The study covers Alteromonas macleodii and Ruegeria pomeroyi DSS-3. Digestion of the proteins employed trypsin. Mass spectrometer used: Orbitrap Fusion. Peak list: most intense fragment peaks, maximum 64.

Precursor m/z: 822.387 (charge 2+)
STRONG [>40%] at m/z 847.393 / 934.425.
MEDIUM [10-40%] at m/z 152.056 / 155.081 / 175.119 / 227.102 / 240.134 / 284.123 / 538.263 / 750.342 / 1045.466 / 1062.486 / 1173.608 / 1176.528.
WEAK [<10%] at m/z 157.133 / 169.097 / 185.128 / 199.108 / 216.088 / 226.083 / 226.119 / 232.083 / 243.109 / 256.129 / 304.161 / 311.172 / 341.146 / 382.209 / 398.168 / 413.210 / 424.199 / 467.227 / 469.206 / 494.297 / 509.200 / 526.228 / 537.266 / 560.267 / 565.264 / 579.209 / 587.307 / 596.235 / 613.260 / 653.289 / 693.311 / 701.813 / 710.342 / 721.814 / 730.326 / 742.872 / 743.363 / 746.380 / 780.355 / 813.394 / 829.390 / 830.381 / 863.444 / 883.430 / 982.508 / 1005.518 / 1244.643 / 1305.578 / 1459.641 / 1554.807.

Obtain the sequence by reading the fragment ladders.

The precursor's neutral mass is 1642.759 Da, given m/z 822.387 and charge 2+.

y ladder (C-terminus first), start = water + proton (19.018):
y1 175.119: +156.101 = R
y2 304.161: +129.042 = E
y3 467.227: +163.066 = Y
y4 538.263: +71.036 = A
y5 653.289: +115.026 = D
y6 750.342: +97.053 = P
y7 847.393: +97.051 = P
y8 934.425: +87.032 = S
y9 1062.486: +128.061 = Q
y10 1176.528: +114.042 = N
y11 1305.578: +129.050 = E
y13 1459.641: +154.063 = a gap consistent with G + P
End of the y ladder to MH+: 184.13 = a gap consistent with A + L/I

b series read N-terminus first; origin at a proton (1.007):
b2 185.128: +184.121 = a gap consistent with A + L/I
b(n) 710.342: +525.214 = a gap, not read here

Putting the steps together: [gap 184.121][gap 154.063]ENQSPPDAYER. This is not a full sequence.

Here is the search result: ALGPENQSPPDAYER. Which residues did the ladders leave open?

Gap 184.121 -> AL (184.121)
Gap 154.063 -> GP (154.074)
Peptide mass: 1642.759 Da (calculated).

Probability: 0.99
Annotated peaks:
175.119 → y1
304.161 → y2
467.227 → y3
538.263 → y4
653.289 → y5
750.342 → y6
847.393 → y7
424.199 → y7++
934.425 → y8
1062.486 → y9
1176.528 → y10
1305.578 → y11
701.813 → y12++
1459.641 → y13
730.326 → y13++
185.128 → b2
710.342 → b7
829.390 → y7-H2O
1045.466 → y9-NH3
721.814 → y13-NH3++
565.264 → b6-NH3
780.355 → b8-NH3
157.133 → a2
155.081 → GP internal
199.108 → PE-CO internal
227.102 → PE internal
243.109 → NQ internal
284.123 → GPE internal
341.146 → PEN internal
398.168 → GPEN internal
469.206 → PENQ internal